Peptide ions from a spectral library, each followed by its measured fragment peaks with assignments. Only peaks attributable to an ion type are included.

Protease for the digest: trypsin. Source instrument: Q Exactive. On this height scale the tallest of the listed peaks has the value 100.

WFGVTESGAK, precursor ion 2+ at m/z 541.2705
102.055 6 E immonium
120.081 56 F immonium
129.102 30 y1-18
130.087 13 y1-17
147.113 26 y1
159.092 100 W immonium
218.150 8 y2
275.171 12 y3
306.159 24 a2
362.204 46 y4
491.246 13 y5
592.294 17 y6
748.383 60 y8
895.444 16 y9
Estimated confidence: very strong

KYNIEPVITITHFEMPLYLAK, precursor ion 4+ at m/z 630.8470
102.055 57 E immonium
104.053 10 M immonium
110.072 55 H immonium
120.081 81 F immonium
129.103 76 y1-18
130.087 28 y1-17
136.076 100 Y immonium
147.113 49 y1
169.134 51 internal PV-28
183.149 15 internal PL-28
187.144 40 internal IT-28
197.128 37 internal PV
200.140 17 y2-18
201.124 8 y2-17
211.144 12 internal PL
215.139 21 internal IT
218.151 40 y2
239.114 33 internal TH
274.155 9 b2-18
285.135 8 internal HF
331.234 16 y3
357.178 9 internal NIE
374.206 14 internal PLY
391.196 11 internal YNI
406.211 17 b3
491.298 20 a4
494.295 17 y4
502.267 12 b4-17
519.291 44 b4
648.336 85 b5
704.432 34 y6
844.454 19 b7
964.505 13 y8
1111.581 34 y9
Estimated confidence: very strong

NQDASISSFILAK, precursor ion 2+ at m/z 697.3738
101.071 15 Q immonium
120.081 100 F immonium
129.103 60 y1-18
130.087 26 y1-17
147.113 55 y1
200.140 10 y2-18
201.124 17 y2-17
218.151 57 y2
226.083 90 b2-17
227.176 11 internal IL
235.109 13 internal SF
243.110 69 b2
244.092 10 internal QD
304.130 33 internal SSF-18
322.141 25 internal SSF
331.235 58 y3
341.110 31 b3-17
348.192 14 internal SFI
358.137 46 b3
412.146 13 b4-17
435.225 38 internal ISSF
444.321 27 y4
678.421 18 y6
765.451 57 y7
878.535 28 y8
965.567 30 y9
1151.641 22 y11
Estimated confidence: very strong

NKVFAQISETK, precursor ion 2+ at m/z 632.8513
101.071 19 Q immonium
120.082 6 F immonium
129.103 100 y1-18
130.087 14 y1-17
147.113 9 y1
200.103 8 internal AQ
217.082 6 internal SE
225.134 7 b2-18
226.119 29 b2-17
230.151 5 y2-18
243.145 32 b2
247.144 5 internal VF
248.161 22 y2
324.204 12 b3-18
342.214 25 b3
347.171 12 internal FAQ
359.190 6 y3-18
464.236 22 y4
776.413 11 y7
923.477 25 y8
1022.553 11 y9
Estimated confidence: very strong